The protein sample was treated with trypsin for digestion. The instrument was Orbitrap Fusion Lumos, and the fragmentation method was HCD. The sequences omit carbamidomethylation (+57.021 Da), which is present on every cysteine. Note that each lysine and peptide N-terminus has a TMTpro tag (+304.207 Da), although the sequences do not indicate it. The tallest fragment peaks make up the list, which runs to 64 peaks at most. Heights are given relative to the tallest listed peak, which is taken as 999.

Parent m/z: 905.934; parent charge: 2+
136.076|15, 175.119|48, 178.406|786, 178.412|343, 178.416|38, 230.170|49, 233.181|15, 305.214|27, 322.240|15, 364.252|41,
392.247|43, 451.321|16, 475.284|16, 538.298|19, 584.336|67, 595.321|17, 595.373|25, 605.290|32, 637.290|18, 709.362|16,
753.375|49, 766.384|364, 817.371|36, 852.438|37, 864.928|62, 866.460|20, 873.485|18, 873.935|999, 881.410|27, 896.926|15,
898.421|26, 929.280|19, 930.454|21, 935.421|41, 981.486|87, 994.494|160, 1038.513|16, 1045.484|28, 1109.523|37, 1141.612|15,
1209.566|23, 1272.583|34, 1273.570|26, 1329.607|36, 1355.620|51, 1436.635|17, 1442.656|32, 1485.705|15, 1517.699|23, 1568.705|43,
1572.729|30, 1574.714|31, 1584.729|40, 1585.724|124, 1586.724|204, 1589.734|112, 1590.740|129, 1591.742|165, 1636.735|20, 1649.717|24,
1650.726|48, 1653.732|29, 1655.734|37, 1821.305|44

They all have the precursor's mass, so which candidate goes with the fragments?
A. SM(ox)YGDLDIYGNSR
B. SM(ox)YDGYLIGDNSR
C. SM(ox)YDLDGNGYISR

C, that is, SM(ox)YDLDGNGYISR. b and y ions matched to peaks: 6 for A, 7 for B and 16 for C.

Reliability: 99%
Assignments:
* 175.119 = y1
* 538.298 = y4
* 595.321 = y5
* 709.362 = y6
* 766.384 = y7
* 881.410 = y8
* 994.494 = y9
* 1109.523 = y10
* 1272.583 = y11
* 392.247 = b1
* 817.371 = b4
* 930.454 = b5
* 1045.484 = b6
* 1273.570 = b9
* 1436.635 = b10
* 1636.735 = b12
* 1355.620 = y12-CH4SO
* 475.284 = b2-CH4SO
* 753.375 = b4-CH4SO
* 866.460 = b5-CH4SO
* 981.486 = b6-CH4SO
* 1209.566 = b9-CH4SO
* 364.252 = a1
* 873.935 = parent-CH4SO++
* 896.926 = parent-H2O++
* 136.076 = Y immonium
* 305.214 = cleaved tag